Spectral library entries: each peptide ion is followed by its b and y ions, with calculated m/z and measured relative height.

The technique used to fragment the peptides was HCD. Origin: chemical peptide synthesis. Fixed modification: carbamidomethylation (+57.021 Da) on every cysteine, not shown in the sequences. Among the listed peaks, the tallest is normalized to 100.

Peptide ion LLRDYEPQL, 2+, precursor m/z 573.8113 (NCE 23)
- mz:132.10 relInt:4 id:y1
- mz:227.18 relInt:2 id:b2
- mz:260.16 relInt:3 id:y2
- mz:357.21 relInt:39 id:y3
- mz:383.28 relInt:1 id:b3
- mz:395.71 relInt:2 id:b6^2+
- mz:444.23 relInt:16 id:b7^2+
- mz:486.26 relInt:1 id:y4
- mz:498.30 relInt:1 id:b4
- mz:508.26 relInt:34 id:b8^2+
- mz:661.37 relInt:5 id:b5
- mz:790.41 relInt:100 id:b6
- mz:887.46 relInt:6 id:b7
- mz:920.45 relInt:3 id:y7
- mz:1015.52 relInt:12 id:b8
- mz:1033.53 relInt:1 id:y8

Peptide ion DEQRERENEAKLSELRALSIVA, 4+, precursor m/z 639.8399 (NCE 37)
- mz:189.12 relInt:18 id:y2
- mz:245.08 relInt:4 id:b2
- mz:407.69 relInt:2 id:b6^2+
- mz:500.25 relInt:3 id:b12^3+
- mz:529.24 relInt:4 id:b4
- mz:593.76 relInt:7 id:b9^2+
- mz:629.28 relInt:3 id:b10^2+
- mz:662.00 relInt:6 id:b16^3+
- mz:685.68 relInt:4 id:b17^3+
- mz:693.32 relInt:11 id:b11^2+
- mz:723.37 relInt:12 id:b18^3+
- mz:752.38 relInt:100 id:b19^3+
- mz:790.08 relInt:38 id:b20^3+
- mz:814.44 relInt:5 id:y21^3+
- mz:823.10 relInt:5 id:b21^3+
- mz:857.90 relInt:7 id:b14^2+
- mz:1128.07 relInt:4 id:b19^2+

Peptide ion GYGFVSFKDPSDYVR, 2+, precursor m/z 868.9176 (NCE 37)
- mz:175.12 relInt:11 id:y1
- mz:221.09 relInt:15 id:b2
- mz:274.19 relInt:2 id:y2
- mz:278.11 relInt:25 id:b3
- mz:425.18 relInt:4 id:b4
- mz:437.25 relInt:23 id:y3
- mz:490.25 relInt:2 id:y8^2+
- mz:524.25 relInt:1 id:b5
- mz:552.28 relInt:1 id:y4
- mz:563.78 relInt:1 id:y9^2+
- mz:593.28 relInt:1 id:b11^2+
- mz:607.30 relInt:1 id:y10^2+
- mz:611.28 relInt:1 id:b6
- mz:639.31 relInt:1 id:y5
- mz:656.83 relInt:1 id:y11^2+
- mz:730.36 relInt:1 id:y12^2+
- mz:736.36 relInt:100 id:y6
- mz:758.88 relInt:1 id:y13^2+
- mz:840.41 relInt:1 id:y14^2+
- mz:851.39 relInt:9 id:y7
- mz:979.48 relInt:6 id:y8
- mz:1001.47 relInt:1 id:b9
- mz:1126.55 relInt:6 id:y9
- mz:1213.58 relInt:15 id:y10
- mz:1312.65 relInt:4 id:y11
- mz:1459.72 relInt:1 id:y12
- mz:1516.74 relInt:1 id:y13

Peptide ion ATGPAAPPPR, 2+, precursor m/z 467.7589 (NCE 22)
- mz:173.09 relInt:4 id:b2
- mz:175.12 relInt:1 id:y1
- mz:230.11 relInt:1 id:b3
- mz:269.16 relInt:3 id:y5^2+
- mz:272.17 relInt:1 id:y2
- mz:304.68 relInt:1 id:y6^2+
- mz:327.17 relInt:2 id:b4
- mz:353.21 relInt:28 id:y7^2+
- mz:369.22 relInt:3 id:y3
- mz:381.72 relInt:31 id:y8^2+
- mz:398.20 relInt:5 id:b5
- mz:432.24 relInt:4 id:y9^2+
- mz:466.28 relInt:100 id:y4
- mz:469.24 relInt:28 id:b6
- mz:537.31 relInt:12 id:y5
- mz:566.29 relInt:1 id:b7
- mz:608.35 relInt:4 id:y6
- mz:663.35 relInt:1 id:b8
- mz:705.40 relInt:3 id:y7
- mz:762.43 relInt:8 id:y8
- mz:863.47 relInt:1 id:y9

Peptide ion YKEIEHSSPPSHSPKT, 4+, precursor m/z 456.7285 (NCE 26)
- mz:120.07 relInt:77 id:y1
- mz:285.16 relInt:39 id:y5^2+
- mz:292.17 relInt:45 id:b2
- mz:345.21 relInt:20 id:y3
- mz:400.70 relInt:35 id:b6^2+
- mz:425.72 relInt:67 id:y8^2+
- mz:432.25 relInt:69 id:y4
- mz:444.22 relInt:24 id:b7^2+
- mz:487.73 relInt:22 id:b8^2+
- mz:493.90 relInt:30 id:b13^3+
- mz:511.58 relInt:100 id:y14^3+
- mz:512.76 relInt:56 id:y10^2+
- mz:536.26 relInt:35 id:b9^2+
- mz:554.28 relInt:73 id:y15^3+
- mz:568.95 relInt:36 id:b15^3+
- mz:628.30 relInt:45 id:b11^2+
- mz:656.34 relInt:21 id:y6
- mz:740.35 relInt:24 id:b13^2+
- mz:850.44 relInt:22 id:y8

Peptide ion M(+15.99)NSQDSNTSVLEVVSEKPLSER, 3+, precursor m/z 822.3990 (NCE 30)
- mz:175.12 relInt:16 id:y1
- mz:262.09 relInt:100 id:b2
- mz:301.17 relInt:1 id:y5^2+
- mz:304.16 relInt:3 id:y2
- mz:349.12 relInt:39 id:b3
- mz:365.22 relInt:5 id:y6^2+
- mz:391.19 relInt:10 id:y3
- mz:473.25 relInt:12 id:y8^2+
- mz:477.18 relInt:9 id:b4
- mz:504.28 relInt:4 id:y4
- mz:522.79 relInt:14 id:y9^2+
- mz:572.32 relInt:13 id:y10^2+
- mz:592.20 relInt:8 id:b5
- mz:601.33 relInt:82 id:y5
- mz:636.84 relInt:12 id:y11^2+
- mz:679.24 relInt:2 id:b6
- mz:693.39 relInt:22 id:y12^2+
- mz:729.43 relInt:33 id:y6
- mz:742.92 relInt:11 id:y13^2+
- mz:786.44 relInt:30 id:y14^2+
- mz:836.96 relInt:24 id:y15^2+
- mz:858.47 relInt:18 id:y7
- mz:893.98 relInt:19 id:y16^2+
- mz:937.50 relInt:46 id:y17^2+
- mz:945.50 relInt:70 id:y8
- mz:981.36 relInt:2 id:b9
- mz:995.01 relInt:47 id:y18^2+
- mz:1044.57 relInt:52 id:y9
- mz:1059.04 relInt:22 id:y19^2+
- mz:1080.43 relInt:4 id:b10
- mz:1102.56 relInt:41 id:y20^2+
- mz:1143.64 relInt:28 id:y10
- mz:1159.58 relInt:6 id:y21^2+
- mz:1272.68 relInt:24 id:y11
- mz:1322.55 relInt:3 id:b12
- mz:1385.76 relInt:25 id:y12
- mz:1484.83 relInt:5 id:y13
- mz:1571.86 relInt:4 id:y14